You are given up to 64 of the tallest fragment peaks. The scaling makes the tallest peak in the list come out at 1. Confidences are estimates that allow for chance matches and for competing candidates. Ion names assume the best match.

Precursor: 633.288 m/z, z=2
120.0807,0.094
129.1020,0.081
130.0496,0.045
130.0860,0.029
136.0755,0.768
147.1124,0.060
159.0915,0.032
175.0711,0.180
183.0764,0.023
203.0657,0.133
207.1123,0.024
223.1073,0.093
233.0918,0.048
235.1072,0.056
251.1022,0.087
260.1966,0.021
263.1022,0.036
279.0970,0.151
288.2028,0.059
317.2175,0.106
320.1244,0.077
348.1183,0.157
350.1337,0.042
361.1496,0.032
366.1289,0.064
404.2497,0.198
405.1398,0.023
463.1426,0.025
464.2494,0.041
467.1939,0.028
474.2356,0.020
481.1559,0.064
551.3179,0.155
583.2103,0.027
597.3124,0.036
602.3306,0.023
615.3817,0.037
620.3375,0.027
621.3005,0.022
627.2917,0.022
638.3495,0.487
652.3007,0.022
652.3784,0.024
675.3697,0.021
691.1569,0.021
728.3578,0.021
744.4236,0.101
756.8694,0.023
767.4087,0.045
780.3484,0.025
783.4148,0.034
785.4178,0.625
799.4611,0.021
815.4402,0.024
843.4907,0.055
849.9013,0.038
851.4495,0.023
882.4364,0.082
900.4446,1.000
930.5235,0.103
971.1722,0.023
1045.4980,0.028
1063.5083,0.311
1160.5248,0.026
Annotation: immonium F = 120.0807, y1-H2O = 129.1020, y1-NH3 = 130.0860, immonium Y = 136.0755, y1 = 147.1124, a2 = 175.0711, b2 = 203.0657, internal-FS-CO = 207.1123, internal-SY-CO = 223.1073, internal-SY-H2O = 233.0918, internal-FS = 235.1072, internal-SY = 251.1022, y2 = 260.1966, internal-DF = 263.1022, internal-YD = 279.0970, y3 = 317.2175, b3-H2O = 348.1183, internal-DFS = 350.1337, b3 = 366.1289, y4 = 404.2497, b4-H2O = 463.1426, b4 = 481.1559, y5 = 551.3179, y6-H2O = 620.3375, y6 = 638.3495, y7-H2O = 767.4087, y7 = 785.4178, y8-H2O = 882.4364, y8 = 900.4446, y9-H2O = 1045.4980, y9 = 1063.5083
Candidate sequences:
  DSYDFSFSGLK	0.99
Monoisotopic mass: 1264.5612 Da | Bonds covered: 9 of 10 | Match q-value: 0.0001 | Protein: tRNA N6-adenosine threonylcarbamoyltransferase (tsaD, Q99SK3) | Residues: 207-217 | Species: Staphylococcus aureus | Measured neutral mass: 1264.561 Da | Residues the ladder does not order: D1-S2

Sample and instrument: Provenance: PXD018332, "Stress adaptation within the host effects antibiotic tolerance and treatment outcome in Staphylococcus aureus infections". The biological material was derived from Staphylococcus aureus. Sample details: extract: insoluble protein fraction, trypsin digest. Proteins were cut into peptides with trypsin. The instrument used was Q Exactive.